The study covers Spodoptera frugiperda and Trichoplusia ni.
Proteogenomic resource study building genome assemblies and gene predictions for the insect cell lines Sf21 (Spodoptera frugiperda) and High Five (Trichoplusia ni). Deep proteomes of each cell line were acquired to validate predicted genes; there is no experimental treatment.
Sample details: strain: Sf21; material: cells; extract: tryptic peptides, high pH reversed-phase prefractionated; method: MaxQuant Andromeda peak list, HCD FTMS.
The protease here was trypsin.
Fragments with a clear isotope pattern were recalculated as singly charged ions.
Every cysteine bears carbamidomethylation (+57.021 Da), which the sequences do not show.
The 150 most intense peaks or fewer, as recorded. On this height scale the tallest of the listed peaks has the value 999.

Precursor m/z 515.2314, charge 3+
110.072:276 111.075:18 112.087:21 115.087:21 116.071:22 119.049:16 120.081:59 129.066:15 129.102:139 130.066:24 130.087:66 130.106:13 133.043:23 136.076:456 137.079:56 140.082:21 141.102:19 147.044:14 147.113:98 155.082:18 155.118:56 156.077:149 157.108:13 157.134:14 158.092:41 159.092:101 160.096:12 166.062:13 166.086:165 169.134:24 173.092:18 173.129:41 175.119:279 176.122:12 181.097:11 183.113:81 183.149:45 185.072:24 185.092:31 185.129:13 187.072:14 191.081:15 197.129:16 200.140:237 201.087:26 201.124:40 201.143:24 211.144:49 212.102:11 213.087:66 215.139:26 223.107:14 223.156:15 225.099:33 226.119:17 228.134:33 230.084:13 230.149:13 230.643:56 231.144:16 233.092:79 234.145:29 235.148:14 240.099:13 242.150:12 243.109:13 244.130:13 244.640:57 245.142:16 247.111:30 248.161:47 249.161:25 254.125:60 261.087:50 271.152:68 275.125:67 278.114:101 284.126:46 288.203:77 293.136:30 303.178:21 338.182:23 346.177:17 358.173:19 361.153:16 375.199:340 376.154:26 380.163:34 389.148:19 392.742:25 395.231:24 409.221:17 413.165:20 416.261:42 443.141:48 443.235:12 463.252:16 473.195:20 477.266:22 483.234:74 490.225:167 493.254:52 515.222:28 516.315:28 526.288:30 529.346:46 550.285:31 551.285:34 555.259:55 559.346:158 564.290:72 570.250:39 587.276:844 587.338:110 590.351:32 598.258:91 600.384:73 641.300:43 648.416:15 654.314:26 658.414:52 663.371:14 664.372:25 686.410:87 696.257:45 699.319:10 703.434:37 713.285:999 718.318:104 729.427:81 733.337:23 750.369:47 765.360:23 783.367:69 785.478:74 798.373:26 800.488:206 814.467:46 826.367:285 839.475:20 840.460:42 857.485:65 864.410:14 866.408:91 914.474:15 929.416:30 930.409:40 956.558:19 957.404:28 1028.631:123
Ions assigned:
* 175.119 = y1
* 375.199 = y3
* 490.225 = y4
* 587.276 = y5
* 718.318 = y6
* 271.152 = b2
* 483.234 = b4
* 598.258 = b5
* 713.285 = b6
* 826.367 = b7
* 957.404 = b8
* 157.108 = y1-H2O
* 158.092 = y1-NH3
* 358.173 = y3-NH3
* 473.195 = y4-NH3
* 570.250 = y5-NH3
* 254.125 = b2-NH3
* 696.257 = b6-NH3
* 798.373 = a7
* 929.416 = a8
* 284.126 = internal PDA
* 413.165 = internal PDAE
* 443.141 = internal PDDD
* 112.087 = R-NH3 immonium
* 176.122 = y1+i
Putative IDs:
1) NRPDDDIMPDAER - 99%
Elemental formula: C61H98N20O25S
Theoretical neutral mass: 1542.6733 Da
Backbone bonds with an ion: 9 of 12
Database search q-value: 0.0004
Measured neutral mass: 1542.672 Da
Stretches of unproven order: N1-R2, P3-D4, A11-E12